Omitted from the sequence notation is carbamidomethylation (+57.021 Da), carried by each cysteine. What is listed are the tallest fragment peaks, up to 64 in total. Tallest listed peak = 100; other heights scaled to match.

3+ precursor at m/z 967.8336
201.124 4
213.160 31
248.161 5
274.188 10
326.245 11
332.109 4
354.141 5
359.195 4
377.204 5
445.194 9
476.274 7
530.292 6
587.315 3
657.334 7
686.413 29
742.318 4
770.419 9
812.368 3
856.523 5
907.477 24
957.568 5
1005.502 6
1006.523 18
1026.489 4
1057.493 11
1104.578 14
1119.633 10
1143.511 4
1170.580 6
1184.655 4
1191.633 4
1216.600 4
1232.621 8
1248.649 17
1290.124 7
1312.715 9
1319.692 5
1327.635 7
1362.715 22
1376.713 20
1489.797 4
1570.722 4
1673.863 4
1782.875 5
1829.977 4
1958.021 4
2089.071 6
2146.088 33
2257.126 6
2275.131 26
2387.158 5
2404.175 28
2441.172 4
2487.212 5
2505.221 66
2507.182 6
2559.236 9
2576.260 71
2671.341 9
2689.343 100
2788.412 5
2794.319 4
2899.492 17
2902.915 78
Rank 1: LVLATEEGMQRPVDAGDIVHLRPAGQE (0.99)
Elemental formula: C124H205N37O41S
Calculated monoisotopic mass: 2900.4814 Da
Mass error: -0.9 ppm
Explained intensity: 58%
Cleavages seen: 16 of 26
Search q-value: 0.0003
From protein: biotin--[biotin carboxyl-carrier protein] ligase (birA3, A0ABY3Z4K1)
Peak assignments: 2689.343 y25+, 2576.260 y24+, 2505.221 y23+, 2146.088 y20+, 213.160 b2+, 2404.175 y22+, 2275.131 y21+, 907.477 y8+, 1362.715 y13+, 326.245 b3+, 1119.633 y10+, 770.419 y7+, 2671.341 y25-H2O+, 2559.236 y24-NH3+, 657.334 y6+, 2089.071 y19+, 2257.126 y21-H2O+, 2487.212 y23-H2O+, 1782.875 b17+, 2387.158 y22-NH3+, 2788.412 y26+, 377.204 y7-NH3++, 1673.863 y16+, 1958.021 y18+, 1829.977 y17+

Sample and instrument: Origin (species): Streptomyces rimosus subsp. rimosus. Conditions of this sample: material: cells. The enzyme used for digestion was trypsin. Spectrometer: Q Exactive HF. Multiply charged fragments may be listed at their singly charged m/z, since the data were charge-deconvoluted.